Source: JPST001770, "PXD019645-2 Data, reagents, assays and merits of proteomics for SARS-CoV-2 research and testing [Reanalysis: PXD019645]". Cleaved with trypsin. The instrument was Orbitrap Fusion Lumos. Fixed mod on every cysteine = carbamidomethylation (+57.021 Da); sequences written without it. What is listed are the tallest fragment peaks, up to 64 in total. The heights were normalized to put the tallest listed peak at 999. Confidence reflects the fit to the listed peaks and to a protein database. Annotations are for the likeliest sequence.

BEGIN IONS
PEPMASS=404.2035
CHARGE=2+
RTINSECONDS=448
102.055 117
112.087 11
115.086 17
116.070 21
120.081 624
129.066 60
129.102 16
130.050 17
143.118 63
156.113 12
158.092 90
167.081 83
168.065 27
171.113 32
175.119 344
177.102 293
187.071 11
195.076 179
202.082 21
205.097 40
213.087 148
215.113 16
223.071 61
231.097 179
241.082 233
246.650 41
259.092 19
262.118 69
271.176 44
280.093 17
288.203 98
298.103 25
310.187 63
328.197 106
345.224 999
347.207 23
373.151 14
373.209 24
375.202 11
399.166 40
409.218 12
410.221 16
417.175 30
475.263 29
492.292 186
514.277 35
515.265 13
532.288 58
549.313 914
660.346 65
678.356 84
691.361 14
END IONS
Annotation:
| m/z | ion |
|---|---|
| 102.055 | a1 |
| 112.087 | imm. R-NH3 |
| 120.081 | imm. F |
| 143.118 | GL-CO internal |
| 158.092 | y1-NH3 |
| 171.113 | GL internal |
| 175.119 | y1 |
| 177.102 | GF-CO internal |
| 187.071 | EG internal |
| 205.097 | GF internal |
| 231.097 | a2 |
| 241.082 | b2-H2O |
| 246.650 | y4++ |
| 259.092 | b2 |
| 262.118 | GFG internal |
| 271.176 | y2-NH3 |
| 288.203 | y2 |
| 298.103 | b3-H2O |
| 328.197 | y3-NH3 |
| 345.224 | y3 |
| 375.202 | GFGL internal |
| 475.263 | y4-NH3 |
| 492.292 | y4 |
| 532.288 | y5-NH3 |
| 549.313 | y5 |
| 660.346 | y6-H2O |
| 678.356 | y6 |
Proposed sequence: EEGFGLR
Assignment confidence: 0.99
PTMs: none
Formula: C35H54N10O12
Calculated monoisotopic mass: 806.3923 Da
Precursor error: +0.2 ppm
Intensity explained: 83%
Bond coverage: 6 of 6
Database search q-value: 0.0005
Neutral mass: 806.392 Da
Stretches of unproven order: none